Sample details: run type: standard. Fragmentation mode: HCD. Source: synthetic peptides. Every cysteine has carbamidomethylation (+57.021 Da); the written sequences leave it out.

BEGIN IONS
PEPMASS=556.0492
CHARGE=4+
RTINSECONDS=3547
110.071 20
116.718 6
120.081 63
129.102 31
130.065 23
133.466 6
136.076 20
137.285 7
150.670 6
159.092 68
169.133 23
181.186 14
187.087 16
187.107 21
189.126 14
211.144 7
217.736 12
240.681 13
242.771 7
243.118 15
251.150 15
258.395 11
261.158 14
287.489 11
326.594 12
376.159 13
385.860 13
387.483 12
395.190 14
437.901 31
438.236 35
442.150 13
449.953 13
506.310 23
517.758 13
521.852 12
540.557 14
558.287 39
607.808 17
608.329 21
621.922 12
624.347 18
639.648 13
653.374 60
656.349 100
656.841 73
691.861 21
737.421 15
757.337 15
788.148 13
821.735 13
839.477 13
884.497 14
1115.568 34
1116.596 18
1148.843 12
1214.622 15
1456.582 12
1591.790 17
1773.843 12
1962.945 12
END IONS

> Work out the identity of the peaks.
624.35	y(5)
884.50	y(7) +FL
1115.57	y(9) +CA
558.29	y(9)²⁺
1214.62	y(10) +V
656.35	y(11)²⁺ +P
437.90	y(11)³⁺
691.86	y(12)²⁺ +A
251.15	b(2) +HL
506.31	b(5) +IAA
653.37	b(6) +F
261.16	internal FL
110.07	Imm-H
120.08	Imm-F
136.08	Imm-Y
159.09	Imm-W
438.24	y(11)³⁺ M+1

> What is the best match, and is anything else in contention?
  HLIAAFWAPVCAFLAKSYR [99%]